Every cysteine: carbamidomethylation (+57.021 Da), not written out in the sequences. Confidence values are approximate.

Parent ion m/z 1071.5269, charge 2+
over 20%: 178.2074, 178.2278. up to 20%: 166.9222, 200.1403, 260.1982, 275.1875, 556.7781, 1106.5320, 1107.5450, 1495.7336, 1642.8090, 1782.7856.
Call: NIGNTFFK(+114.04)SQNWEMAIK
Conf.: 90%
PTMs: a diglycine remnant of ubiquitin on K8
Calculated monoisotopic mass: 2141.0364 Da
Intensity explained: 29%
Cleavages seen: 4 of 16
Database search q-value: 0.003
Organism: Homo sapiens
Observed mass: 2141.039 Da
Fragment matches:
200.1403 a2
260.1982 y2
1106.5320 y9
1107.5450 y9 13C
1495.7336 y11
1642.8090 y12

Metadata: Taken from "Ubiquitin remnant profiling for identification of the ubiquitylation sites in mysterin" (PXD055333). Material from Homo sapiens was analysed. Conditions of this sample: strain: HEK293T; material: cells; genotype: mysterin RING finger mutant (H4014N) overexpression; extract: K-ε-GG ubiquitin remnant peptide enrichment. Enzyme: trypsin. MS/MS on Orbitrap Fusion Lumos, fragmentation by HCD.